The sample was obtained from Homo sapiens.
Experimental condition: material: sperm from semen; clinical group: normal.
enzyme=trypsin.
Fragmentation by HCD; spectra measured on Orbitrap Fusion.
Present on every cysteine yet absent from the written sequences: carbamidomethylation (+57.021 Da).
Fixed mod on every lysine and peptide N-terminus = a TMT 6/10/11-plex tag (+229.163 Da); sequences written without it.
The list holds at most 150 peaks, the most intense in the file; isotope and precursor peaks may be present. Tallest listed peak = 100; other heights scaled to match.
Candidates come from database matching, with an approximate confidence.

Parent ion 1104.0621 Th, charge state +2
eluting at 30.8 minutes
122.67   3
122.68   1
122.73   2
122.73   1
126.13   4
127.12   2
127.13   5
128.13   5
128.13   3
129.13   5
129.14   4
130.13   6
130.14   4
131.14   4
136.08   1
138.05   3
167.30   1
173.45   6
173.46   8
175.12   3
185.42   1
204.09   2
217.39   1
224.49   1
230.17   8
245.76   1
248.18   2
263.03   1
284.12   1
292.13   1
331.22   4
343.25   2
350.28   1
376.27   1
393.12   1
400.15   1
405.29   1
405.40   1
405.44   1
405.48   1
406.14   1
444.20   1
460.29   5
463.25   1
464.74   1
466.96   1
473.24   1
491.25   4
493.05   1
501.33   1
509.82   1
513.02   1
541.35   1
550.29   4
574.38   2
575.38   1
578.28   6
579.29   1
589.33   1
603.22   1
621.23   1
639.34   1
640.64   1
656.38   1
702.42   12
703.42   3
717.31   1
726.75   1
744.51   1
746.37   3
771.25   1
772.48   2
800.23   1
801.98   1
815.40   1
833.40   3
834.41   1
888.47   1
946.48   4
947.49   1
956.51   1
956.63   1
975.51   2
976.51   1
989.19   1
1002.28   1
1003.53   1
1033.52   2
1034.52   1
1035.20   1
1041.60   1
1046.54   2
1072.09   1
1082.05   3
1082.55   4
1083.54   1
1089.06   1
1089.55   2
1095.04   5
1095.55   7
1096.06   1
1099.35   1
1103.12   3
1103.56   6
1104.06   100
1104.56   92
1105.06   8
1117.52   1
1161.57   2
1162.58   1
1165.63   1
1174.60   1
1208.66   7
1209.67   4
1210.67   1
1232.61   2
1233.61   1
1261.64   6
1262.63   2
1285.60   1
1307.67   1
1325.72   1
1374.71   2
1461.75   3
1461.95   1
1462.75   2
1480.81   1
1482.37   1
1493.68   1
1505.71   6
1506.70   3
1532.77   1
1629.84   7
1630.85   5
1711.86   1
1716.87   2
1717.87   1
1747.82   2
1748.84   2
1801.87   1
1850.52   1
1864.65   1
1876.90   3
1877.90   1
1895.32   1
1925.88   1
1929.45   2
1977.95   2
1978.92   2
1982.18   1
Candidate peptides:
#1 TCSPASLSQASADLEATLR	very high
Mods: only the fixed ones
Monoisotopic mass: 2206.1103 Da
Error: -0.3 ppm
Bonds covered: 15 of 18
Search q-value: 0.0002
Protein: E3 ubiquitin/ISG15 ligase TRIM25 (TRIM25, Q14258)
Protein positions: 185-203
Observed mass: 2206.110 Da
Identified fragments:
175.12,y1
460.29,y4
589.33,y5
702.42,y6
888.47,y8
975.51,y9
1046.54,y10
1174.60,y11
1261.64,y12
1374.71,y13
1461.75,y14
1532.77,y15
1629.84,y16
1716.87,y17
1876.90,y18
331.22,b1
491.25,b2
578.28,b3
746.37,b5
833.40,b6
946.48,b7
1033.52,b8
1161.57,b9
1232.61,b10
1505.71,b13
1747.82,b15
473.24,b2-H2O
463.25,a2
550.29,a3
1095.04,precursor-H2O^2+
1095.55,precursor-NH3^2+
1104.06,precursor^2+
230.17,intact tag
126.13,reporter
127.12,reporter
127.13,reporter
128.13,reporter
128.13,reporter
129.13,reporter
129.14,reporter
130.13,reporter
130.14,reporter
131.14,reporter
579.29,b3 13C
703.42,y6 13C
834.41,b6 13C
947.49,b7 13C
976.51,y9 13C
1034.52,b8 13C
1096.06,precursor-NH3^2+ 13C
1104.56,precursor^2+ 13C
1105.06,precursor^2+ 13C2
1162.58,b9 13C
1233.61,b10 13C
1462.75,y14 13C
1506.70,b13 13C
1630.85,y16 13C
1717.87,y17 13C
1877.90,y18 13C